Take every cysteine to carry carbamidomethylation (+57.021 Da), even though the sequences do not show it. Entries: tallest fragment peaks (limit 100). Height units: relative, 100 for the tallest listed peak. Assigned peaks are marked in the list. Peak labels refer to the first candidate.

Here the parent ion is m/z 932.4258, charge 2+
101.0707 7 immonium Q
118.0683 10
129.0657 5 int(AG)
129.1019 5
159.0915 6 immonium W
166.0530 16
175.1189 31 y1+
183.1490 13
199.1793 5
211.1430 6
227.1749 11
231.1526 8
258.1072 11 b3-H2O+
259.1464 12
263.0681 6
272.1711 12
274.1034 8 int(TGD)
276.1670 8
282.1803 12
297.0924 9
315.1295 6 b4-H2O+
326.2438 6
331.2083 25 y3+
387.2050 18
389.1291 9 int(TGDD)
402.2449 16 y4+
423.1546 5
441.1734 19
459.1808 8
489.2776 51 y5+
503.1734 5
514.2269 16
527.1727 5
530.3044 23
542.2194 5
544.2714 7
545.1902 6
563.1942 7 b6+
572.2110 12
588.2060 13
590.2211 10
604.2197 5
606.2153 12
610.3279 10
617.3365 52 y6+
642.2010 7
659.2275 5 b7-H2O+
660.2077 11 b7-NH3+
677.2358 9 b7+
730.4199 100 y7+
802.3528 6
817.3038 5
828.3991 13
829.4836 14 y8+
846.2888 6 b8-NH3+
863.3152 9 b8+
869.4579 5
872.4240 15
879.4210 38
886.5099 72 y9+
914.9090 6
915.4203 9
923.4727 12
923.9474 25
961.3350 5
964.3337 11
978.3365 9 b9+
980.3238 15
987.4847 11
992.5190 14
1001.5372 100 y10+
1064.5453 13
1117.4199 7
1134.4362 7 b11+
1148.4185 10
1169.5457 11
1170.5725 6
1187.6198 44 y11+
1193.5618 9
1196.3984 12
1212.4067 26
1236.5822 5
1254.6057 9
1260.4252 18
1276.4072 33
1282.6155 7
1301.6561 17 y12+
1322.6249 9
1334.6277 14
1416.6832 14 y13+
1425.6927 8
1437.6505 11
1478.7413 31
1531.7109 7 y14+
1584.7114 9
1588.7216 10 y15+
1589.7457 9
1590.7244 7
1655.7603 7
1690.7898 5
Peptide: SSTGDDNWDGVLQSAGVR
Assignment confidence: 99%
Modifications: none
Theoretical neutral mass: 1862.8395 Da
Precursor mass error: -1.3 ppm
Matched intensity: 46%
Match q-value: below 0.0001
Neutral mass: 1862.837 Da
Residues whose order the peaks leave open: S1-T3, G16-V17

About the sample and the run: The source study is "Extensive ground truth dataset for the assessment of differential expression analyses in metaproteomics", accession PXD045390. Proteolysis: trypsin. Precursors were fragmented using HCD; instrument: Orbitrap Exploris 480.